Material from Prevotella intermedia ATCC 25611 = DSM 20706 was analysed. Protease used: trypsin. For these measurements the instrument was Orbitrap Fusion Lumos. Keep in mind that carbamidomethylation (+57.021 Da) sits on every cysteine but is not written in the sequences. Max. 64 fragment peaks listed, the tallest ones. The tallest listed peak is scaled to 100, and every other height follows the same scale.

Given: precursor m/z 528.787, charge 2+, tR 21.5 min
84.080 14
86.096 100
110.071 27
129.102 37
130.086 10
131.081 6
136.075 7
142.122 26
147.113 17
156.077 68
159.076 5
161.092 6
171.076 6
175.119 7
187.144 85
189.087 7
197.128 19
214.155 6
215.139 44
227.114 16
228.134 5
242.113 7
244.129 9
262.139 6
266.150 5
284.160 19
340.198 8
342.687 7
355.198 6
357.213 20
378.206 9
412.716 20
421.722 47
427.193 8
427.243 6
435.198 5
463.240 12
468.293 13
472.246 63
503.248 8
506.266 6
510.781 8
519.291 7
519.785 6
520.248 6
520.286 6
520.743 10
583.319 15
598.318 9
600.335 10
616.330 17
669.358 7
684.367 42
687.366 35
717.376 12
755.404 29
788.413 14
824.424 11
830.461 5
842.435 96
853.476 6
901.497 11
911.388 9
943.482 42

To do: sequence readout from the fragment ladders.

Neutral mass 1055.559 Da (precursor m/z 528.787, 2+).

y series read C-terminus first; origin at water plus a proton (19.018):
y1 156.077: +137.059 = H
y2 227.114: +71.037 = A
y3 340.198: +113.084 = L/I
y4 468.293: +128.095 = K
y5 583.319: +115.026 = D
y6 684.367: +101.048 = T
y7 755.404: +71.037 = A
y8 842.435: +87.031 = S
y9 943.482: +101.047 = T
Taking the last y ion from MH+ leaves 113.08 = L/I

From the N-terminus, the b series, with one proton (1.007) as its origin:
b2 215.139: +214.132 = a gap that may be L/I + T (this step gives no order)
b(n) 717.376: +502.237 = a stretch that the mass alone does not identify
b(n) 830.461: +113.085 = L/I
b(n) 901.497: +71.036 = A
What remains between the final b ion and the whole peptide (MH+, less water)? 137.06 = H

The matched peptide reads ITSATDKLAH and has a calculated mass of 1055.561 Da. Caveat: nothing in these steps tells L from I.

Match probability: 99%
Fragment assignments:
imm. L/I 86.096
y8 842.435
a2 187.144
y1 156.077
y9++ 472.246
y8++ 421.722
b2 215.139
y6 684.367
y9 943.482
y7 755.404
imm. H 110.071
internal-DKL 357.213
y8-H2O++ 412.716
b2-H2O 197.128
b3-H2O 284.160
y2 227.114
y5 583.319
imm. K-NH3 84.080
y4 468.293
y9-H2O++ 463.240
b7 717.376
y8-H2O 824.424
b9 901.497
y7++ 378.206
internal-DK 244.129
y3 340.198
internal-TS 189.087
y6++ 342.687
internal-TS-CO 161.092
precursor-H2O++ isotope 520.286
internal-SA-CO 131.081
precursor-H2O++ 519.785
b4-H2O 355.198
internal-TS-H2O 171.076
internal-SA 159.076
b8 830.461